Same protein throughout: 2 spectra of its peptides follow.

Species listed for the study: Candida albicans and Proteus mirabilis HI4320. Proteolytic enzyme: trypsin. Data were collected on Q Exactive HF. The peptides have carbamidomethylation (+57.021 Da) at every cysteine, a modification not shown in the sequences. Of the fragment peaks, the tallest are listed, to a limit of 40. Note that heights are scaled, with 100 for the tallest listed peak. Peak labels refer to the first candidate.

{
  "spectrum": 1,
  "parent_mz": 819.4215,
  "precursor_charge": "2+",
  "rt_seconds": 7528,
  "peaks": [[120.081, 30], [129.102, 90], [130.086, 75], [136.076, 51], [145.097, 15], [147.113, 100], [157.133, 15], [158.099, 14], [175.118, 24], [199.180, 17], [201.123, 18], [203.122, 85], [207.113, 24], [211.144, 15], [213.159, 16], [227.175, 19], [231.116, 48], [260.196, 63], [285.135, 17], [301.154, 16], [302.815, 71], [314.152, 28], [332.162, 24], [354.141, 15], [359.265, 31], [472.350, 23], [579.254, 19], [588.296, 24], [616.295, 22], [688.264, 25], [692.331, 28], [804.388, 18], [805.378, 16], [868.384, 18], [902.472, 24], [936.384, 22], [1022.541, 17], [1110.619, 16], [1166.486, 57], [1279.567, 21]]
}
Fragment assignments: 147.113 = y1 | 129.102 = y1-H2O | 203.122 = a2 | 130.086 = y1-NH3 | 260.196 = y2 | 1166.486 = b10 | 136.076 = imm. Y | 231.116 = b2 | 359.265 = y3 | 120.081 = imm. F | 314.152 = b3-H2O | 588.296 = a5 | 332.162 = b3 | 472.350 = y4 | 616.295 = b5 | 1279.567 = b11 | 201.123 = int(VT) | 1022.541 = y9 | 285.135 = int(FH) | 213.159 = int(IV)
ID: MVTFHTNYGDIVIK (0.99)
Probable co-eluting peptide: SEHPQLPLIAINTTAGTASEM[+15.9949]TR [z=3] - 175.118 = y1 | 354.141 = b3 | 579.254 = b5 | 692.331 = b6 | 868.384 = y8 | 902.472 = b8

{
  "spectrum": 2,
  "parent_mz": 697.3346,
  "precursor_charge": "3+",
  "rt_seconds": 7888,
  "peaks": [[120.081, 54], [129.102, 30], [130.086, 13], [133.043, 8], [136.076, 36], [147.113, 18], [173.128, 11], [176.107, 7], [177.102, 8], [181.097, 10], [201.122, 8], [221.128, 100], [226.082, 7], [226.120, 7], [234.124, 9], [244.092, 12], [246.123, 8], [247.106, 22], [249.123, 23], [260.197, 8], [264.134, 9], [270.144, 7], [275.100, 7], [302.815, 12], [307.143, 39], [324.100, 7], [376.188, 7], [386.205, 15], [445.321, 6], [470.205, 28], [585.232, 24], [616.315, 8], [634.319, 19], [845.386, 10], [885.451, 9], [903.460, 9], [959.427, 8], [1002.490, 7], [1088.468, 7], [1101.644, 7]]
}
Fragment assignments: 221.128 = a2 | 120.081 = imm. F | 307.143 = y2 | 136.076 = imm. Y | 129.102 = y1-H2O | 470.205 = y3 | 585.232 = y4 | 249.123 = b2 | 634.319 = b6 | 147.113 = y1 | 386.205 = int(ADKA) | 130.086 = y1-NH3 | 244.092 = int(EN) | 173.128 = int(TV-CO) | 845.386 = y6 | 903.460 = b9 | 885.451 = b9-H2O | 133.043 = imm. C(cam) | 201.122 = int(TV) | 959.427 = y7 | 270.144 = int(PAT) | 376.188 = int(FLD) | 226.082 = int(EN-H2O) | 324.100 = int(YC) | 1088.468 = y8
ID: TFADKAPATVENFLDYCK (0.99)

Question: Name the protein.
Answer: Peptidyl-prolyl cis-trans isomerase (ppiB, B4F1M7, Proteus mirabilis).

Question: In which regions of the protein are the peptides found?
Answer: MVTFHTNYGDIVIK (1-14), TFADKAPATVENFLDYCK (15-32).

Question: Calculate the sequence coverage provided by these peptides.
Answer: The covered part amounts to 32 of 164 residues (20%).